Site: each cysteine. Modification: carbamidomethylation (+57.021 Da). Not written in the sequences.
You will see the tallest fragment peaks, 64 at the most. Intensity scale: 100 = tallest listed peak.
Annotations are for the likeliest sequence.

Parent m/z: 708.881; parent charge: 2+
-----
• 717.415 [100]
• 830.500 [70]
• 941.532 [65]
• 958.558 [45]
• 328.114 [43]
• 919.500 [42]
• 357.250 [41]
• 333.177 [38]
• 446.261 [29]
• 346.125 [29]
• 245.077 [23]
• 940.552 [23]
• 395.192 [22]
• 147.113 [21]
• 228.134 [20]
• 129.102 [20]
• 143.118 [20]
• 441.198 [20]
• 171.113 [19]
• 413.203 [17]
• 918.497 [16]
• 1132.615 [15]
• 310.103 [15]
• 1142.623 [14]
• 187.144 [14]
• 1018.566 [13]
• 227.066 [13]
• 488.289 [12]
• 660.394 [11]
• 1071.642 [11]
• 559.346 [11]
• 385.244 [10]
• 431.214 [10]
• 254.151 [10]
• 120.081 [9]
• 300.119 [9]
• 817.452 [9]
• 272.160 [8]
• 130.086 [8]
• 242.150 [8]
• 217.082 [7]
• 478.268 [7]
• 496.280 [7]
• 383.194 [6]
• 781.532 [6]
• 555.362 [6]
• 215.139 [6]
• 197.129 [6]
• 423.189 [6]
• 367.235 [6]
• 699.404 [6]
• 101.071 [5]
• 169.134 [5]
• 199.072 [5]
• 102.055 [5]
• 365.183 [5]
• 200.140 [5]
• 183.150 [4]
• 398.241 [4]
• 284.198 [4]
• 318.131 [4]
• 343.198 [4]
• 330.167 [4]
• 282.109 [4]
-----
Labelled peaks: 717.415 is y7, 830.500 is y8, 941.532 is y9-NH3, 958.558 is y9, 328.114 is b3-H2O, 333.177 is y3, 446.261 is y4, 346.125 is b3, 245.077 is b2, 940.552 is y9-H2O, 147.113 is y1, 129.102 is y1-H2O, 441.198 is b4-H2O, 187.144 is TI-CO internal, 227.066 is b2-H2O, 660.394 is y6, 1071.642 is y10, 559.346 is y5, 385.244 is LGTL internal, 254.151 is LGT-H2O internal, 272.160 is LGT internal, 130.086 is y1-NH3, 242.150 is IQ internal, 217.082 is a2, 215.139 is TI internal, 197.129 is TI-H2O internal, 699.404 is y7-H2O, 101.071 is Imm-Q, 102.055 is a1, 318.131 is a3, 343.198 is TIQ internal, 330.167 is DTI internal
Proposed peptide: EDTIQLGTLIGEK
Estimated confidence: 0.99
Mods: none
Elemental formula: C61H105N15O23
Calculated monoisotopic mass: 1415.7508 Da
Explained intensity: 64%
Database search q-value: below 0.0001
Protein match: tRNA threonylcarbamoyladenosine biosynthesis protein TsaE (tsaE, A0A0B7GSJ9)
Position in protein: 9-21
Precursor neutral mass: 1415.747 Da
Stretches of unproven order: E1-D2, G11-E12
Likely also present: AVINVTSEIMPLK, 2+, precursor 707.90. Ions: 171.113 is b2, 284.198 is b3, 357.250 is y3, 398.241 is b4, 488.289 is y4, 817.452 is y7, 918.497 is y8

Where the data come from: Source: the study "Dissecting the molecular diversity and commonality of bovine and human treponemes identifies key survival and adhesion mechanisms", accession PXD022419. Sample details: organism: Treponema phagedenis; material: cell pellet. Proteolytic enzyme: trypsin. Instrument for these spectra: Q Exactive.